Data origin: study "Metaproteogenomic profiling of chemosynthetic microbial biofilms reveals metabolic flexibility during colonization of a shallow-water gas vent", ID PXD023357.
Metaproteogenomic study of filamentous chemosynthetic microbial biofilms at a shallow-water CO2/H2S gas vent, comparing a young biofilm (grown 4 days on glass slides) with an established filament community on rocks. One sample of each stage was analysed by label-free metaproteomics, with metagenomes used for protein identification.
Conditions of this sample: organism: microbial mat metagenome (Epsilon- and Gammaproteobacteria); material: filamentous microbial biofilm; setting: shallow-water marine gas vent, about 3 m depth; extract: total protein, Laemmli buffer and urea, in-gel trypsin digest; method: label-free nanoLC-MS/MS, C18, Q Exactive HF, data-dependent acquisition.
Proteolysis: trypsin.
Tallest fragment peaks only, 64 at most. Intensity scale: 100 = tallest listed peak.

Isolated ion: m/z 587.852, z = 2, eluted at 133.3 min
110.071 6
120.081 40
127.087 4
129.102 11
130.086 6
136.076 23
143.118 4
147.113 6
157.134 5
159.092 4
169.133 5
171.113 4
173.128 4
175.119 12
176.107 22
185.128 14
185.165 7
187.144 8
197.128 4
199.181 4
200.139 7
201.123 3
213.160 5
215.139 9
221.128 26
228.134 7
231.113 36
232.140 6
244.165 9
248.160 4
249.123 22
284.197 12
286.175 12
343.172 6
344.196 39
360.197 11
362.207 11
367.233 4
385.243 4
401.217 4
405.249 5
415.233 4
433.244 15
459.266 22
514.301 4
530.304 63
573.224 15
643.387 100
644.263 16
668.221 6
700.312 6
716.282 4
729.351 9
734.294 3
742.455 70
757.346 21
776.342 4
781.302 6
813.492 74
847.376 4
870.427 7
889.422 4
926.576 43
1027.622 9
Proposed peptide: FTLAVLAVQGR
Confidence: 0.99
Lower-ranked matches: none found
Modified residues: none; Theoretical neutral mass: 1173.6870 Da; Share of listed intensity explained: 76%; Cleavages seen: 10 of 10; Neutral mass: 1173.689 Da; Stretches of unproven order: none
Assigned peaks: [(175.119, "y(1)+"), (232.140, "y(2)+"), (360.197, "y(3)+"), (459.266, "y(4)+"), (530.304, "y(5)+"), (643.387, "y(6)+"), (742.455, "y(7)+"), (813.492, "y(8)+"), (926.576, "y(9)+"), (1027.622, "y(10)+"), (249.123, "b(2)+"), (362.207, "b(3)+"), (433.244, "b(4)+"), (343.172, "y(3)-NH3+"), (231.113, "b(2)-H2O+"), (344.196, "b(3)-H2O+"), (415.233, "b(4)-H2O+"), (514.301, "b(5)-H2O+"), (221.128, "a(2)+"), (405.249, "a(4)+"), (143.118, "internal AV-CO"), (157.134, "internal LA-CO"), (171.113, "internal AV"), (185.128, "internal LA"), (185.165, "internal VL-CO"), (187.144, "internal TL-CO"), (197.128, "internal TL-H2O"), (200.139, "internal VQ-CO"), (213.160, "internal VL"), (215.139, "internal TL"), (228.134, "internal VQ"), (284.197, "internal LAV"), (286.175, "internal TLA"), (385.243, "internal TLAV"), (120.081, "imm F")]